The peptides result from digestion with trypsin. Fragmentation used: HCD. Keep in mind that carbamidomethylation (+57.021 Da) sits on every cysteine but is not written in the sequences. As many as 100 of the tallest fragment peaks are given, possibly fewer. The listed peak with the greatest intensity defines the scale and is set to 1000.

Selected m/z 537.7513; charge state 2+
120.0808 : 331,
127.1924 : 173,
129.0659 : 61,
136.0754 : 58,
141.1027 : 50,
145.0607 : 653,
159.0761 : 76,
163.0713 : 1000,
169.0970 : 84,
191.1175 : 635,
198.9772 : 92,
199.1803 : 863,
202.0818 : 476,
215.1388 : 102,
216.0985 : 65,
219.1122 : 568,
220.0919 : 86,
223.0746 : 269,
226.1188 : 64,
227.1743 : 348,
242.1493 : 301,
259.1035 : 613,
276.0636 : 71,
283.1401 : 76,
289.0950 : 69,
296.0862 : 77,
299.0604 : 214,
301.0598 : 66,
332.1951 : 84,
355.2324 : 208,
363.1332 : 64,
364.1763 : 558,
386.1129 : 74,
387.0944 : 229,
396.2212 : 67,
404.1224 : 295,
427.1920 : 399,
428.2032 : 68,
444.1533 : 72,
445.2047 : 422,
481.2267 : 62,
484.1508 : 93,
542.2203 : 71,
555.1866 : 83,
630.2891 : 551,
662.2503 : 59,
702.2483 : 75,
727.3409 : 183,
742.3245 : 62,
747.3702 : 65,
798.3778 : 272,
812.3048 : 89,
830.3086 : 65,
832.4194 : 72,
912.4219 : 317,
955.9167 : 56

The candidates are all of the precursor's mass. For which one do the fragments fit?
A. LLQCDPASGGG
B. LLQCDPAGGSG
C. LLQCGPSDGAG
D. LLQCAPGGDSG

LLQCDPAGGSG, labeled B. Matched b and y ions stand at 6 for A, 9 for B, 2 for C and 4 for D.

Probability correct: 99%
Peak identities: 129.07 is internal AG; 141.10 is internal PA-CO; 145.06 is y2-H2O; 163.07 is y2; 169.10 is internal PA; 199.18 is a2; 202.08 is y3-H2O; 220.09 is y3; 226.12 is internal PAG; 227.17 is b2; 242.15 is internal LQ; 259.10 is y4-H2O; 276.06 is internal CD; 283.14 is internal PAGG; 289.10 is internal QC; 355.23 is b3; 404.12 is internal QCD; 427.19 is y6-H2O; 444.15 is internal CDPA; 445.20 is y6; 542.22 is y7-H2O; 630.29 is b5; 702.25 is y8-H2O; 727.34 is b6; 798.38 is b7; 830.31 is y9-H2O; 912.42 is b9